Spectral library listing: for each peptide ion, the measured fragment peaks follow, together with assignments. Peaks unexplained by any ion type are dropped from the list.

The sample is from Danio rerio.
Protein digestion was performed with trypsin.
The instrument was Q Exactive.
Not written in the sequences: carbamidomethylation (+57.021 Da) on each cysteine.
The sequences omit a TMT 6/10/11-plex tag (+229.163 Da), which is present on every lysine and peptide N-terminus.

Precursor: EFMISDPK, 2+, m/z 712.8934
230.171	75	cleaved tag
359.213	14	b1
376.276	14	y1
473.330	100	y2
506.281	25	b2
637.322	22	b3
952.474	15	b6
Assignment confidence: secure

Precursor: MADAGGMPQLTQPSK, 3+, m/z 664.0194
198.124	10	int PQ-CO
226.119	61	int PQ
230.170	71	cleaved tag
361.210	8	b1
376.276	52	y1
463.309	35	y2
547.276	46	b3
560.361	100	y3
671.388	12	y4-NH3
675.334	10	b5
732.354	88	b6
789.463	12	y5
835.403	52	a7
863.394	66	b7
Assignment confidence: secure

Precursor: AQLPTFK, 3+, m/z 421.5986
101.072	2	imm. Q
120.081	16	imm. F
230.170	39	cleaved tag
273.213	13	a1
301.207	43	b1
376.276	31	y1
401.272	24	a2
429.266	100	b2
514.356	9	a3
523.344	23	y2
542.350	14	b3
624.392	13	y3
Assignment confidence: secure

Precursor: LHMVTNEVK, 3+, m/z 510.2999
102.055	5	imm. E
104.053	37	imm. M
110.072	32	imm. H
216.098	4	int TN
230.170	50	cleaved tag
240.660	12	b2^2
306.180	4	b3^2
315.260	11	a1
343.254	35	b1
376.276	54	y1
397.234	4	b5-H2O^2
452.319	20	a2
475.345	17	y2
480.314	100	b2
583.361	4	a3
586.375	4	y3-H2O
604.387	12	y3
611.354	21	b3
718.429	4	y4
Assignment confidence: secure

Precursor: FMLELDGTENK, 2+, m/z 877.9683
230.170	100	cleaved tag
349.245	13	a1
377.240	35	b1
490.321	15	y2
508.283	16	b2
593.369	14	a3
750.408	17	b4
777.433	22	y5
Assignment confidence: secure